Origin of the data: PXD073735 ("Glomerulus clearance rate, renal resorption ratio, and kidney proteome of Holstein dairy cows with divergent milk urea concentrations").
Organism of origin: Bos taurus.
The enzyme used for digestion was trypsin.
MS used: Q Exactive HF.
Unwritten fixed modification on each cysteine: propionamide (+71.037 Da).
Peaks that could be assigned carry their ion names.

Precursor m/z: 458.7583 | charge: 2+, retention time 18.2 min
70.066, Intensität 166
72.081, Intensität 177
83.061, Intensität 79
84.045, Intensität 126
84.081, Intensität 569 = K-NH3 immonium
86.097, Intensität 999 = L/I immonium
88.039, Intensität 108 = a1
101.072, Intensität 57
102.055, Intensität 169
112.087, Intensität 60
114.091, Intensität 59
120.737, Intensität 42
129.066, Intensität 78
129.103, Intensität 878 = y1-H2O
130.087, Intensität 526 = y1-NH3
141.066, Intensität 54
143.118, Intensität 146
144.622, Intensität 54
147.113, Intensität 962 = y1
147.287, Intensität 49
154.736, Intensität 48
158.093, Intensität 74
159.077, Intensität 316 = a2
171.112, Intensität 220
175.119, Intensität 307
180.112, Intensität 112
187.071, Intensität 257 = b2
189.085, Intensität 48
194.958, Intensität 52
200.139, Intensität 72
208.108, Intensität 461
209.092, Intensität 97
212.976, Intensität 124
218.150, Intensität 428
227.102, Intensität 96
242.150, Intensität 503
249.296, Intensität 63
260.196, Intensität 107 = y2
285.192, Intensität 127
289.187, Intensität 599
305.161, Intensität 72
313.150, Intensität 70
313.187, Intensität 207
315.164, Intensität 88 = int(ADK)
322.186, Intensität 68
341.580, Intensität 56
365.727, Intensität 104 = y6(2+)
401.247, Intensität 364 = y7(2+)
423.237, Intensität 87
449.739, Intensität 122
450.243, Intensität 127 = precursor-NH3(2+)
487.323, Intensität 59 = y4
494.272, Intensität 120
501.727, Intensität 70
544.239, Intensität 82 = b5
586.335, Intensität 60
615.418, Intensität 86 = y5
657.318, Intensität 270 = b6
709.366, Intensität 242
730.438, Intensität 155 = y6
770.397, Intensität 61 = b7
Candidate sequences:
* DADKNIIK (99%)
Precursor error: -0.5 ppm
Matched intensity: 51%
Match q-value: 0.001
Protein: Isoleucine--tRNA ligase, cytoplasmic (IARS1, A0AAA9TK25)
Location: 388-395
Residues the ladder does not order: none